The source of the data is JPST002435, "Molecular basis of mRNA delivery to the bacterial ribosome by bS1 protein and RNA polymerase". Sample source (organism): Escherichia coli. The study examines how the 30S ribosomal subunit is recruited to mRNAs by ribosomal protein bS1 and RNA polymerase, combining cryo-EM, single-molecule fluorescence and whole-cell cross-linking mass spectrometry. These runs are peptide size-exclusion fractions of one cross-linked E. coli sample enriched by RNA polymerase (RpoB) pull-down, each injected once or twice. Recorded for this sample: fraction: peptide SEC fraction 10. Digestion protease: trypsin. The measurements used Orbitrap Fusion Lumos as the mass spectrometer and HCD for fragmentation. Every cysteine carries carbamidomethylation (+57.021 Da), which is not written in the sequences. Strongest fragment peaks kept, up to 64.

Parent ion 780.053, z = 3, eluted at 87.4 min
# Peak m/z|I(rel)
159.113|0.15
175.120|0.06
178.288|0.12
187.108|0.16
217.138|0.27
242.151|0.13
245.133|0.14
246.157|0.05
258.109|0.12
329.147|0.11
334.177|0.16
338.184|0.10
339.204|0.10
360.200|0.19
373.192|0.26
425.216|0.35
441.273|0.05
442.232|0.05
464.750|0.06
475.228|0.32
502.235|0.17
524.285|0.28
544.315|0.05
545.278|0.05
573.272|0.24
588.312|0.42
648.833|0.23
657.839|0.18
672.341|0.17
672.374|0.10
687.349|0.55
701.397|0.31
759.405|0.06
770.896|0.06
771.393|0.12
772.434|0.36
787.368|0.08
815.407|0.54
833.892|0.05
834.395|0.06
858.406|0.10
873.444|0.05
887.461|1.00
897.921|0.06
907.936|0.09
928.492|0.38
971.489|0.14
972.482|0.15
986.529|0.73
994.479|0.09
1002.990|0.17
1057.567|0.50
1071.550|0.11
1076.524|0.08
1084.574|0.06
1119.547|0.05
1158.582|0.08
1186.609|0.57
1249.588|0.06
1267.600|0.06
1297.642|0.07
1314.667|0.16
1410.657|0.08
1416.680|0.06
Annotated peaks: 687.349 [y5] | 815.407 [y6] | 928.492 [y7] | 425.216 [y3] | 524.285 [y4] | 1002.990 [y17^2+] | 334.177 [b3] | 187.108 [b2] | 159.113 [a2] | 1071.550 [y8] | 339.204 [PIQ internal] | 672.374 [b6] | 338.184 [y2] | 994.479 [y17-17^2+] | 1410.657 [b13] | 1158.582 [y9] | 1076.524 [y18^2+] | 464.750 [y7^2+] | 834.395 [y14^2+ iso1] | 1267.600 [b12] | 1249.588 [b12-18] | 1416.680 [y12] | 175.120 [y1] | 759.405 [b7] | 897.921 [y15^2+] | 544.315 [b5] | 833.892 [y14^2+]
Hits: {"SVFPIQSYSGNSE(+14.02)LQYVSYR": "90%"}
Molecular formula: C106H156N26O34
Monoisotopic mass: 2337.1277 Da
Share of listed intensity explained: 34%
Taxon: Escherichia coli
Observed mass: 2337.137 Da